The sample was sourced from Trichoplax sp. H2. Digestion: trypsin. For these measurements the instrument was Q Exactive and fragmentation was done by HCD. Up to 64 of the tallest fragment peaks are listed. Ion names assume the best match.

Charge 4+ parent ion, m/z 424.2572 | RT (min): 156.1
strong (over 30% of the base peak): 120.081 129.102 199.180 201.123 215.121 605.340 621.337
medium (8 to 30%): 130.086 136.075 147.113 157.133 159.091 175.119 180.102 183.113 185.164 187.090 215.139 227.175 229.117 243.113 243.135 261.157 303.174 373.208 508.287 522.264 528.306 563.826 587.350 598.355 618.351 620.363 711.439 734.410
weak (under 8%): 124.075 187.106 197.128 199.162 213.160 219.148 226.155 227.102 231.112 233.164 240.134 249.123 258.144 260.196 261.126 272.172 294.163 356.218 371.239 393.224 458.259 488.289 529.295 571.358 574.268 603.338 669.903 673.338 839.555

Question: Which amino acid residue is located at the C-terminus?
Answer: K (lysine).

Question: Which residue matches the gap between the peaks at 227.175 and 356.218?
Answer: The gap amounts to 129.043; the matching residue is glutamate (E) at residue mass 129.043.

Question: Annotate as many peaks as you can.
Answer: y1 147.113; y3 373.208; y3++ 187.106; y5 598.355; y6 711.439; y9++ 528.306; y10++ 563.826; y11++ 620.363; y12++ 669.903; b2 227.175; b3 356.218; y1-H2O 129.102; y1-NH3 130.086; y2-H2O 258.144; a2 199.180; SEKL internal 458.259

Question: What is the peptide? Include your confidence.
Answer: LLEVIASEKLPKPEK (prob. 99%)

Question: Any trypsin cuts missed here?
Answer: After K9; 1 in total.

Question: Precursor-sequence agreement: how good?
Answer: The theoretical value, m/z 424.2579, yields a relative error of -1.7 ppm.

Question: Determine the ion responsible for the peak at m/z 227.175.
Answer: The signal at m/z 227.175 corresponds to b2, namely the first 2 residues (LL), charge 1+.